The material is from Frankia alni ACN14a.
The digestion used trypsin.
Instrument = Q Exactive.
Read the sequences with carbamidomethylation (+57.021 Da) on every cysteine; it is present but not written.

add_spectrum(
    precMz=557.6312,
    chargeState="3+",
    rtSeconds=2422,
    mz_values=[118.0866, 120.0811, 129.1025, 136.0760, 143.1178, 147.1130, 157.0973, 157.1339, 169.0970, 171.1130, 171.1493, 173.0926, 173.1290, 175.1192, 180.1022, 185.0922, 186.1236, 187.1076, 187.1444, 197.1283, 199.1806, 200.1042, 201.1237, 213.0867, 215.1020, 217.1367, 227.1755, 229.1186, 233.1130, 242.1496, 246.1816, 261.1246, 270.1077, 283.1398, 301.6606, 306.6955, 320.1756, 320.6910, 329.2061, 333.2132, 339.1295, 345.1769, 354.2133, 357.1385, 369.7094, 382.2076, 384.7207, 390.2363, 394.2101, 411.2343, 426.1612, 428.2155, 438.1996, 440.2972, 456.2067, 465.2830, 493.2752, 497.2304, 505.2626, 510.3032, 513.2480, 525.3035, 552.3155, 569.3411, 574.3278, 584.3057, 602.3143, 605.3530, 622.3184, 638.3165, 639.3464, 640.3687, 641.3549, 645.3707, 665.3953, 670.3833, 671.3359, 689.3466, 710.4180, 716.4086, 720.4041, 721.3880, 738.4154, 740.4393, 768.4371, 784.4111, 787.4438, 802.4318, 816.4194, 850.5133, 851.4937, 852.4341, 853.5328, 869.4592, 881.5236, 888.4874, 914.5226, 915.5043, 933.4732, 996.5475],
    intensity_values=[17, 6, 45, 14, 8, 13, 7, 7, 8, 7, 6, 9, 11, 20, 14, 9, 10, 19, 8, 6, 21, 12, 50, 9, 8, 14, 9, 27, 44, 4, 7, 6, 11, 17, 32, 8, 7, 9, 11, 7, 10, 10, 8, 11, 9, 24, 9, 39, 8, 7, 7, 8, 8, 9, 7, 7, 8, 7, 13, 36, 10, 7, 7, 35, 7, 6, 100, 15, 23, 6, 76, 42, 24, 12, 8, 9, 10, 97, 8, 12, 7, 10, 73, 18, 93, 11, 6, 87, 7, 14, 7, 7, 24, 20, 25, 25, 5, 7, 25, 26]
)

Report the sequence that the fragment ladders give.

With m/z 557.6312 and charge 3+, the precursor has a neutral mass of 1669.872 Da.

y series, reading in from the C-terminus, initial value water plus a proton (19.018):
y1 147.1130: +128.0952 = K
y2 246.1816: +99.0686 = V
y3 333.2132: +87.0316 = S
y4 390.2363: +57.0231 = G
y5 505.2626: +115.0263 = D
y6 602.3143: +97.0517 = P
y7 689.3466: +87.0323 = S
y8 802.4318: +113.0852 = L/I
y9 933.4732: +131.0414 = M
The whole peptide (MH+) lies 737.41 above the last y ion, matching a stretch of undetermined residues

b series | from N-terminus | start H+ (1.007):
b2 229.1186: +228.1113 = a gap, perhaps D + L/I, or E + V, or M + P
b(n) 525.3035: +296.1849 = a stretch of undetermined residues
b(n) 639.3464: +114.0429 = N
b(n) 738.4154: +99.0690 = V
b(n) 869.4592: +131.0438 = M

So far the sequence reads (228.1113 Da)(296.1849 Da)NVMLSPDGSVK, with masses in place of the unread parts. Mass does not tell L from I, so L stands for either.

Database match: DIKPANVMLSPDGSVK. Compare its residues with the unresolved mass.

Gap 228.1113 -> DI (228.111)
Gap 296.1849 -> KPA (296.185)
Total: 1669.871 Da calculated, 1669.872 Da from the precursor.

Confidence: 99%
Marked peaks: 147.1130 (y1), 246.1816 (y2), 333.2132 (y3), 390.2363 (y4), 505.2626 (y5), 602.3143 (y6), 301.6606 (y6^2+), 689.3466 (y7), 345.1769 (y7^2+), 802.4318 (y8), 933.4732 (y9), 229.1186 (b2), 525.3035 (b5), 639.3464 (b6), 320.1756 (b6^2+), 738.4154 (b7), 369.7094 (b7^2+), 869.4592 (b8), 129.1025 (y1-H2O), 187.1076 (y4-NH3^2+), 584.3057 (y6-H2O), 671.3359 (y7-H2O), 622.3184 (b6-NH3), 720.4041 (b7-H2O), 721.3880 (b7-NH3), 852.4341 (b8-NH3), 201.1237 (a2), 710.4180 (a7), 157.0973 (internal SP-CO), 169.0970 (internal PA), 185.0922 (internal SP), 213.0867 (internal PD), 270.1077 (internal PDG), 283.1398 (internal PAN), 357.1385 (internal SPDG), 382.2076 (internal PANV), 411.2343 (internal KPAN), 456.2067 (internal PDGSV), 513.2480 (internal PANVM)
Looks chimeric with: LITAAAALSAGR [z=2] - 175.1192 (y1), 227.1755 (b2), 574.3278 (y6), 645.3707 (y7), 716.4086 (y8), 787.4438 (y9), 888.4874 (y10)